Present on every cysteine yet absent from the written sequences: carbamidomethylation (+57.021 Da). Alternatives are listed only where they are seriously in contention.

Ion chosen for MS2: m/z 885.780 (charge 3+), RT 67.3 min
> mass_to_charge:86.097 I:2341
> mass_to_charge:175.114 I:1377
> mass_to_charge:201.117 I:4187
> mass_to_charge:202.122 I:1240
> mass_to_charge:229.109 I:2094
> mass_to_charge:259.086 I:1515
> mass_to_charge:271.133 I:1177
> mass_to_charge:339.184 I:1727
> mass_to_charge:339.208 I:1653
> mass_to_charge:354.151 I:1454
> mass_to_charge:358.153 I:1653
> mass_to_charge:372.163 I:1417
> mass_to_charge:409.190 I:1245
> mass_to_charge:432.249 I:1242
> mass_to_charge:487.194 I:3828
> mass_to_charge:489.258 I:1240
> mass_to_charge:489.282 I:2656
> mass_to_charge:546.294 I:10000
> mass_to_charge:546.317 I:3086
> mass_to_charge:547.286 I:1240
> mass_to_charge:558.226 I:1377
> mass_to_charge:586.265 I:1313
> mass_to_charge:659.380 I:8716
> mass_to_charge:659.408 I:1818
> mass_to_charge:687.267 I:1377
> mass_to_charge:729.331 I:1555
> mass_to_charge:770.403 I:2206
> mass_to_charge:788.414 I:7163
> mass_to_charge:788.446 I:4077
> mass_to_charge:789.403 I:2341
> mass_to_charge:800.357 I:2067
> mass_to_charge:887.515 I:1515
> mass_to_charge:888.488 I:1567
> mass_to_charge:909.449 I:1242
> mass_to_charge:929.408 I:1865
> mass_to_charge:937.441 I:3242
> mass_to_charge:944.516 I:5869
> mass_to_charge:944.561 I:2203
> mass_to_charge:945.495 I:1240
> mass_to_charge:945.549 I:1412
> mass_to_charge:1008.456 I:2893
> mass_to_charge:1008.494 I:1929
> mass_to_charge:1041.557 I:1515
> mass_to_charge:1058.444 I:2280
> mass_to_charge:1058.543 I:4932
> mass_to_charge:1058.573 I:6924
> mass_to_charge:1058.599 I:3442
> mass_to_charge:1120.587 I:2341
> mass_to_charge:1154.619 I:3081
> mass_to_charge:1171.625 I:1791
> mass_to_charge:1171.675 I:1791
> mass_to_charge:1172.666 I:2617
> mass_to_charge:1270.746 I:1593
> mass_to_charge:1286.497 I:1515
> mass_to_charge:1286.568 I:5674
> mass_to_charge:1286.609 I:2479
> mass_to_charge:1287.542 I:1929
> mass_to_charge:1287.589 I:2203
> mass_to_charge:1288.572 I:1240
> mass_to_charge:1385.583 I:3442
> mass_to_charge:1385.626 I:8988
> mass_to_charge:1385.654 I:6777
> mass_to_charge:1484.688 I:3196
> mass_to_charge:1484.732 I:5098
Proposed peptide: DLEEIEAHAYDVVLNGVELGGGSIR
Confidence: 0.50
Competing matches: DIEEIEAHAYDVVLNGVELGGGSIR (0.50)
The I/L forms fit the peaks equally well.
Neutral mass: 2654.318 Da
Peaks accounted for, taking the likeliest candidate: 546.294 (y6); 1385.626 (b12); 659.380 (y7); 788.414 (y8); 1058.573 (y11); 944.516 (y10); 1286.568 (b11); 487.194 (b4); 937.441 (b8); 1484.688 (b13); 1154.619 (y12-NH3); 1008.456 (b9); 489.282 (y5); 86.097 (Imm-L/I); 770.403 (y8-H2O); 800.357 (b7); 1171.625 (y12); 729.331 (b6); 372.163 (int. HAY); 586.265 (b10 2+); 432.249 (y4)

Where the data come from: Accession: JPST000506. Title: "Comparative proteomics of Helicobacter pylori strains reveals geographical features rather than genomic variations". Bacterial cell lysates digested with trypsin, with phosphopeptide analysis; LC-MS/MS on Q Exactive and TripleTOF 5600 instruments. Sample conditions: organism: Helicobacter pylori. Proteins were proteolysed with trypsin.